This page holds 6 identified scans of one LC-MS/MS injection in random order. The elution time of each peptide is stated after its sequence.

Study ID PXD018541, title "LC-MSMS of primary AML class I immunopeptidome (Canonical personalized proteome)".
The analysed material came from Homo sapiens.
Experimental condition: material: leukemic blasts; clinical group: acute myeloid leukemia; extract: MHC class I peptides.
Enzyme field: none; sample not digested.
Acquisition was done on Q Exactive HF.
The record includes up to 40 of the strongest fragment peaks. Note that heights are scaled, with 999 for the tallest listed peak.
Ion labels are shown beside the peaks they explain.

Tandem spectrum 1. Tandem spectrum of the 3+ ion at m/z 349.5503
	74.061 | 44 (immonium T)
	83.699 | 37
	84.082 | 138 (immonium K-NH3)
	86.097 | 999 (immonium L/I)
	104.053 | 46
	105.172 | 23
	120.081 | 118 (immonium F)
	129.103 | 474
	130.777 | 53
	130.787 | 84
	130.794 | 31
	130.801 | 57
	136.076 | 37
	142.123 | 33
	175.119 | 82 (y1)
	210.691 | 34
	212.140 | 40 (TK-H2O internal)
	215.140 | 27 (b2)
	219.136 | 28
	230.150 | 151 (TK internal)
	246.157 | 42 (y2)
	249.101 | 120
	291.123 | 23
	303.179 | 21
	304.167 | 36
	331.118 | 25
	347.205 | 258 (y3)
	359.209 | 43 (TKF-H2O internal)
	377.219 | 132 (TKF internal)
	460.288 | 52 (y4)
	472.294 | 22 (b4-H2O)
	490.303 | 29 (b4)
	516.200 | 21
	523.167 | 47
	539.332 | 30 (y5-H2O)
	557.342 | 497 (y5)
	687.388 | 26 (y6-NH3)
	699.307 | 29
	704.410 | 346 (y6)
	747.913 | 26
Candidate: ITKFPLTAR
Confidence: 99%
Retention time: 51.3 min

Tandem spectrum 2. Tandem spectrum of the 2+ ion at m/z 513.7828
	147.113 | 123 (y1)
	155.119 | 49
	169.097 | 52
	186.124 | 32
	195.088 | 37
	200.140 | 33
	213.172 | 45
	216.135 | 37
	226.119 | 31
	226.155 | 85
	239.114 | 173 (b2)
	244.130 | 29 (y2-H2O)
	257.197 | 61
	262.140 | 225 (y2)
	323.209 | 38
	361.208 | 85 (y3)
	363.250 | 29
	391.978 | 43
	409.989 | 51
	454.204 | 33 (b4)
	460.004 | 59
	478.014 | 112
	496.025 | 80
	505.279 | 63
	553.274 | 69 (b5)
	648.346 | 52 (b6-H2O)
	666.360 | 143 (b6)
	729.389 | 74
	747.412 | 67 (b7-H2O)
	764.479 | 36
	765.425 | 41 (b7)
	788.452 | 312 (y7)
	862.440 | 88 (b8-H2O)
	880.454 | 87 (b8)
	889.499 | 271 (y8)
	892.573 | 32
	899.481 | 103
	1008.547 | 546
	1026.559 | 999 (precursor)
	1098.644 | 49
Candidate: HTSQVLVDK
Confidence: 99%
Retention time: 21.3 min

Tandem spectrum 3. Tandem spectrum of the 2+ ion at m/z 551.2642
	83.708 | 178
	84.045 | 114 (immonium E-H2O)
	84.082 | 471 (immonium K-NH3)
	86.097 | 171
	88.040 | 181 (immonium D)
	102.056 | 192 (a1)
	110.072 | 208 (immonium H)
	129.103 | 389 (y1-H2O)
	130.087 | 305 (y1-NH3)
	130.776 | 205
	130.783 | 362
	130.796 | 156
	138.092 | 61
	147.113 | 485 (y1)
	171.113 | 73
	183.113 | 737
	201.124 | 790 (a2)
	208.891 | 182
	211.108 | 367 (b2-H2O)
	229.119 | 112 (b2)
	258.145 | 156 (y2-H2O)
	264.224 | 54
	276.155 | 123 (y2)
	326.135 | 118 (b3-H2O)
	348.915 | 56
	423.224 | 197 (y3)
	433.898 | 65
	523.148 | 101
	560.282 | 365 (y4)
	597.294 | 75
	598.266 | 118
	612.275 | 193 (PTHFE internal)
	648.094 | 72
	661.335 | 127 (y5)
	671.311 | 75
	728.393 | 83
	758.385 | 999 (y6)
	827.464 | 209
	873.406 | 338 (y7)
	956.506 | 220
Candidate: EVDPTHFEK
Confidence: 99%
Retention time: 34.9 min

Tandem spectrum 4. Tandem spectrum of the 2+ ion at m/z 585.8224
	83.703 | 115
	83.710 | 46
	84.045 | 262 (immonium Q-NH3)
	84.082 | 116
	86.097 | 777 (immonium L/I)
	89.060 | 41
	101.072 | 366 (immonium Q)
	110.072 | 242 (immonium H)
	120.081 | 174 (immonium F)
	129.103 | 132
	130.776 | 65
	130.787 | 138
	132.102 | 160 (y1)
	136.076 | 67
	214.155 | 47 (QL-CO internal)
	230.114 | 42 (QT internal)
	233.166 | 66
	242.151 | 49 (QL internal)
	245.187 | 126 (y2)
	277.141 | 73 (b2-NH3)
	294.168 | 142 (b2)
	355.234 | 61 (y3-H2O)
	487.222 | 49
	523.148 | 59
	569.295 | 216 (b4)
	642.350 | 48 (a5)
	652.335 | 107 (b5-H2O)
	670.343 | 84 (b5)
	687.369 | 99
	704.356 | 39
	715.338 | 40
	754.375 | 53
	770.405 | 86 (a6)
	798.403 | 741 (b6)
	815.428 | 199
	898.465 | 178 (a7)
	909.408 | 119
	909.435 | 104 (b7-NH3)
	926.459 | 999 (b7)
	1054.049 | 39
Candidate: HRFQTQQLL
Confidence: 99%
Retention time: 56.2 min

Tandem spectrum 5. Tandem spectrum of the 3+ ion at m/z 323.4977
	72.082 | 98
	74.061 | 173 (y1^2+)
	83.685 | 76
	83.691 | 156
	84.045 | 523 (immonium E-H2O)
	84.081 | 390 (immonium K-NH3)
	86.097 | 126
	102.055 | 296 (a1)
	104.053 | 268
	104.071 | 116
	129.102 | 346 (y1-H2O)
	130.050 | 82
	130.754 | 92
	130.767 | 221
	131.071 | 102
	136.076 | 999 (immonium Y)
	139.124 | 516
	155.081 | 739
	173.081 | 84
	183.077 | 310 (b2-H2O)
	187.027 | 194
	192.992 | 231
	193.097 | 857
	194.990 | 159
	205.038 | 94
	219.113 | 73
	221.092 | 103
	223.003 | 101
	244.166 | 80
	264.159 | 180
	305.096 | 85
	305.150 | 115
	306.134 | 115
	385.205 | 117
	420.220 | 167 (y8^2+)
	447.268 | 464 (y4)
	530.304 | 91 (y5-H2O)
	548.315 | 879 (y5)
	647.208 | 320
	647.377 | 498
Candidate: EAGYTSRGK
Confidence: 99%
Retention time: 8.9 min

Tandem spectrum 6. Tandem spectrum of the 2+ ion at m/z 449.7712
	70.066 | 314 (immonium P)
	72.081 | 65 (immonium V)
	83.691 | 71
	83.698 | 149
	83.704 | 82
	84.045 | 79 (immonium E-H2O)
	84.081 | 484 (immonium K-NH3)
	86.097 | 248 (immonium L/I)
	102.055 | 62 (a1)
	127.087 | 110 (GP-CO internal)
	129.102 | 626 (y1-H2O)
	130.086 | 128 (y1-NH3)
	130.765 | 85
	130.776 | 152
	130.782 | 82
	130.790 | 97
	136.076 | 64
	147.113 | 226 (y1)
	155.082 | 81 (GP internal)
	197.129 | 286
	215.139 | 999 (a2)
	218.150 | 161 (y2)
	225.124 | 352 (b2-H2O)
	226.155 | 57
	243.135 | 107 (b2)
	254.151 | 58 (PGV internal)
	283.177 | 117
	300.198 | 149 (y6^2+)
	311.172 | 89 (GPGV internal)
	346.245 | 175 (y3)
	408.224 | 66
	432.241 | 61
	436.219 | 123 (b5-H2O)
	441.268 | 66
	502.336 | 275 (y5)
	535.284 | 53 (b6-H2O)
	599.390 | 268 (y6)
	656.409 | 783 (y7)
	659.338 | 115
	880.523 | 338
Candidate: ELGPGVKAK
Confidence: 99%
Retention time: 19.1 min